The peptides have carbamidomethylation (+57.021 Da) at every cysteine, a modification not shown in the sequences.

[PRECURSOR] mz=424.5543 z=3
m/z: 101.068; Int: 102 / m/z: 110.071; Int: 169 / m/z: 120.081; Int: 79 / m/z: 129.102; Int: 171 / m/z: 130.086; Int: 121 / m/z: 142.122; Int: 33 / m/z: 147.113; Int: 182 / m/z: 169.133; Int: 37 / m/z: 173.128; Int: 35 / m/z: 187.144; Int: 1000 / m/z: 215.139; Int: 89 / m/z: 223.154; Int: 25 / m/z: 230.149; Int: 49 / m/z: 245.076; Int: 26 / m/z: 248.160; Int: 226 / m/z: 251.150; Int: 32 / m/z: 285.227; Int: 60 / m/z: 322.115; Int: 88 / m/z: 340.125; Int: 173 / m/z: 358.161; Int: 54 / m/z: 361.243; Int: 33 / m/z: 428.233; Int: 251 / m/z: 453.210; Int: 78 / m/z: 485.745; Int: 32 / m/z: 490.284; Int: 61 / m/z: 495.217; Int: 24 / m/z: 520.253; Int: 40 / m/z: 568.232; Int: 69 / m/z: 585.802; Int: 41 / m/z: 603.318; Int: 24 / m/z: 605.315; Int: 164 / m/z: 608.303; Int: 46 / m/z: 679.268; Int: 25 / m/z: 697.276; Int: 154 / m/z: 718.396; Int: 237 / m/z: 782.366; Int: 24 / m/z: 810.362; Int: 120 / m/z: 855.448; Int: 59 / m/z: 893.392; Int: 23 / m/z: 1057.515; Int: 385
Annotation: {"187.144": "a2", "1057.515": "y9", "428.233": "y7^2", "718.396": "y6", "248.160": "y2", "147.113": "y1", "340.125": "internal-SDH", "129.102": "y1-H2O", "110.071": "immonium H", "605.315": "y5", "130.086": "y1-NH3", "215.139": "b2", "322.115": "internal-SDH-H2O", "453.210": "internal-LSDH", "490.284": "y4", "855.448": "y7", "358.161": "internal-IDE", "230.149": "y2-H2O", "585.802": "y10^2", "520.253": "y9-H2O^2", "361.243": "y3", "251.150": "internal-HI", "485.745": "y8^2", "245.076": "internal-DE", "223.154": "internal-HI-CO", "495.217": "internal-HIDE", "782.366": "b7", "893.392": "b8-H2O"}
Best match: TLSDHIDEITK
Assignment confidence: confident
Modifications: none
Molecular formula: C54H90N14O21
Theoretical neutral mass: 1270.6405 Da
Taxon: Sordaria macrospora
Neutral mass: 1270.641 Da
Order taken from the database: none

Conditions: Sampled organism(s): Sordaria macrospora. Sample conditions: strain: R19027 (wild type); genotype: wild type; genome: PRJNA391581; material: mycelium; time: 7 days; medium: BMM liquid medium; method: trypsin digestion, pH 8. Digested with trypsin.